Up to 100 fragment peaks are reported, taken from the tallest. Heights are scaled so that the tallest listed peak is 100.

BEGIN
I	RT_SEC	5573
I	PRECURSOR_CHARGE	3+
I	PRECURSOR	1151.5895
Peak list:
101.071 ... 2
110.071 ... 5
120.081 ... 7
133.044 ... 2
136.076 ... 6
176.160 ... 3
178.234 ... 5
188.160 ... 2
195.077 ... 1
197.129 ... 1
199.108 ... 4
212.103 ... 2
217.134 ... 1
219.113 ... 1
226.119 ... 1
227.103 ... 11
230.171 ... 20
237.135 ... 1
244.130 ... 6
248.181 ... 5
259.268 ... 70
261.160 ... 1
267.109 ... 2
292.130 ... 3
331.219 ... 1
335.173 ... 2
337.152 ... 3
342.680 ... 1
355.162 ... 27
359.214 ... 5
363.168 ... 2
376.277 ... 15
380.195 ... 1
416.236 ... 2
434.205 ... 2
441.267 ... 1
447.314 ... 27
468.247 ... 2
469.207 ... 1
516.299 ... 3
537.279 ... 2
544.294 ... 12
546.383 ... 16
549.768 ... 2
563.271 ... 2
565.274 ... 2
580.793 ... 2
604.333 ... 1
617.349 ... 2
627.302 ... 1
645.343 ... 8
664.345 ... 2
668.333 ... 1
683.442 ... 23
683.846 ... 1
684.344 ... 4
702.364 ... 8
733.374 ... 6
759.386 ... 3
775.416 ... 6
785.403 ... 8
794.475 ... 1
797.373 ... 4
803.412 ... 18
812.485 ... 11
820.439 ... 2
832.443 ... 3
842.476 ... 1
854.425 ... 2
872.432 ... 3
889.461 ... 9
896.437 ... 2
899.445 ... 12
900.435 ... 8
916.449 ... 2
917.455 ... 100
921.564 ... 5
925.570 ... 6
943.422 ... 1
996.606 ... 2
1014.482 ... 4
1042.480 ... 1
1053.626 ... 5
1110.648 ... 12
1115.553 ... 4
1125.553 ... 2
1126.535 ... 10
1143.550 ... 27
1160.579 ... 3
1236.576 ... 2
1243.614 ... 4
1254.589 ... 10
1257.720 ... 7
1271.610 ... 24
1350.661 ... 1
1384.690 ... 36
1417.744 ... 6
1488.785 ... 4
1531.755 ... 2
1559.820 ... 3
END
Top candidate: [TMT6plex]-EGQTGTNPEQLFAAGYAAC[Carbamidomethyl]FGGALEHVAK[TMT6plex]
Confidence: 0.90
Other contenders: none
Molecular formula: C147[13C]8H236N38[15N]2O47S
Mass error: +6.7 ppm
Matched intensity: 76%
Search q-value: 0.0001
Source protein: Organic hydroperoxide resistance protein OhrB (ohrB, P80242)
Residues: 37-65
Protein's organism: Bacillus subtilis
Ion assignments: 101.071 imm(Q) | 110.071 imm(H) | 120.081 imm(F) | 133.044 imm(C(cam)) | 136.076 imm(Y) | 199.108 int PE-CO | 212.103 int NP | 219.113 int FA | 227.103 int PE | 230.171 intact tag | 237.135 int HV | 261.160 int LF | 267.109 int EH | 292.130 int AGY | 331.219 a1 | 337.152 int PEQ-H2O | 355.162 int PEQ | 359.214 b1 | 363.168 int AAGY | 376.277 y1 | 380.195 int LEH | 416.236 b2 | 447.314 y2 | 468.247 int PEQL | 469.207 int NPEQ | 516.299 a3 | 544.294 b3 | 546.383 y3 | 617.349 a4 | 645.343 b4 | 683.442 y4 | 702.364 b5 | 775.416 a6 | 785.403 b6-H2O | 794.475 y5-H2O | 803.412 b6 | 812.485 y5 | 889.461 a7 | 899.445 b7-H2O | 900.435 b7-NH3 | 917.455 b7 | 925.570 y6 | 996.606 y7 | 1053.626 y8 | 1110.648 y9 | 1115.553 a9 | 1143.550 b9 | 1243.614 a10 | 1254.589 b10-NH3 | 1257.720 y10 | 1271.610 b10 | 1384.690 b11 | 1417.744 y11 | 1488.785 y12 | 1531.755 b12 | 1559.820 y13

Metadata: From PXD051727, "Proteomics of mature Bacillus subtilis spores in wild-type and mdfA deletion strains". Material from Bacillus subtilis PY79 was analysed. Sample conditions: strain: PY79; material: mature spores; extract: high pH reversed-phase peptide fraction; fraction: 4. The protein sample was treated with trypsin for digestion. Instrument = Orbitrap Fusion.